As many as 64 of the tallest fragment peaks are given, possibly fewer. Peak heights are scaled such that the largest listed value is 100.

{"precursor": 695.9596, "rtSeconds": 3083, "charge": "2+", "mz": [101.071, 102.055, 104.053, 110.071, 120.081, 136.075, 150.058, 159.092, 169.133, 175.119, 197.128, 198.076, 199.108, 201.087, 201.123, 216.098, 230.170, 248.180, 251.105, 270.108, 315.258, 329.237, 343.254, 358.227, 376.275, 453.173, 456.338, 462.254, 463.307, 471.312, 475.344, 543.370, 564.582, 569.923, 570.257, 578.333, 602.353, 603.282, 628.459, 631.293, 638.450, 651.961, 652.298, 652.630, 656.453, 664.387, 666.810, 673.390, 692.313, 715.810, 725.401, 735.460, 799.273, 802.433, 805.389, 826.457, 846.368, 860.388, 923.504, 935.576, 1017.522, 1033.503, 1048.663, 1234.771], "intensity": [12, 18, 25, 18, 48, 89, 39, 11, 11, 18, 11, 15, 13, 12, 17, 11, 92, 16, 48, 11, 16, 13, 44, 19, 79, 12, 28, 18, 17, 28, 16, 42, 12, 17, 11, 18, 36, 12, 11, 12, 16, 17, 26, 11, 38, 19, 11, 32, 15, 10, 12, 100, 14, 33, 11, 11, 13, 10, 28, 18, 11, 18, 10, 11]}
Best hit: [TMT6plex]-LISIPYVK[TMT6plex] (confident)
Modified residues: a TMT 6/10/11-plex tag on the N-terminus and a TMT 6/10/11-plex tag on K8; Molecular formula: C62[13C]8H117N11[15N]2O15; Theoretical neutral mass: 1389.9001 Da; Precursor error: +3.3 ppm; Share of listed intensity explained: 39%; Bond coverage: 6 of 7; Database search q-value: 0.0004; Protein: Asp/Glu/hydantoin racemase (DQK91_05245, A0A6P1ZKF1); Location: 90-97; Observed mass: 1389.905 Da; Order taken from the database: P5-Y6
Peak assignments: 136.075: Imm-Y, 230.170: whole tag, 315.258: a1, 343.254: b1, 376.275: y1, 456.338: b2, 475.344: y2, 543.370: b3, 628.459: a4, 656.453: b4, 735.460: y4, 935.576: y6, 1048.663: y7

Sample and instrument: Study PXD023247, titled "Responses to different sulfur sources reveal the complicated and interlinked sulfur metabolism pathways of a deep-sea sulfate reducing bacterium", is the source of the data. Origin (species): Oceanidesulfovibrio marinus. Sample conditions: run type: fraction series; strain: CS1; material: cells. The peptides result from digestion with trypsin. The mass spectrometer used was Q Exactive Plus, with HCD as the fragmentation method.